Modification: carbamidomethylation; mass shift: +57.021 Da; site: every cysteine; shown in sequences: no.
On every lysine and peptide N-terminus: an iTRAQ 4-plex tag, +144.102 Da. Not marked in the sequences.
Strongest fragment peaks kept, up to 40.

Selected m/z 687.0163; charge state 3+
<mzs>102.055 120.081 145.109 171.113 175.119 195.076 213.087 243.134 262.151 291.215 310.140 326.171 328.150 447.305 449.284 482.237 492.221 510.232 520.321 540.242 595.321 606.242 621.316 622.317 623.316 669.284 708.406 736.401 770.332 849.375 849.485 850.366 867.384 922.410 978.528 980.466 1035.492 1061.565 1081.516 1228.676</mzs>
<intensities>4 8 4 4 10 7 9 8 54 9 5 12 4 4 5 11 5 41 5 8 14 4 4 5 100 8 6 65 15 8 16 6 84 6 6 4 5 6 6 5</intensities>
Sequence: DSYLILETLPTEYDSR (99%)
Formula: C89[13C]3H143N20[15N]O32 | Calculated monoisotopic mass: 2058.0279 Da | Precursor mass error: -0.4 ppm | Matched intensity: 85% | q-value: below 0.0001 | Protein: 26S proteasome regulatory subunit 6A (Psmc3, O88685) | Measured neutral mass: 2058.027 Da | Order not shown by the fragments: D1-Y3, Y13-D14
Explained peaks: 102.055 is imm. E; 145.109 is cleaved tag; 175.119 is y1; 243.134 is internal-LE; 262.151 is y2; 310.140 is internal-PTE-H2O; 328.150 is internal-PTE; 482.237 is a3; 492.221 is b3-H2O; 510.232 is b3; 540.242 is y4; 595.321 is a4; 606.242 is internal-PTEYD; 623.316 is b4; 669.284 is y5; 708.406 is a5; 736.401 is b5; 770.332 is y6; 849.375 is y7-H2O; 849.485 is b6; 850.366 is y7-NH3; 867.384 is y7; 978.528 is b7; 980.466 is y8; 1061.565 is b8-H2O; 1081.516 is y9

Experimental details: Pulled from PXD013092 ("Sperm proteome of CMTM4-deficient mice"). The sample material stems from Mus musculus. The sample: material: sperm; itraq mix: Cmtm4 knockout and wild type. Protein cleavage by trypsin. The peptides were measured on Q Exactive.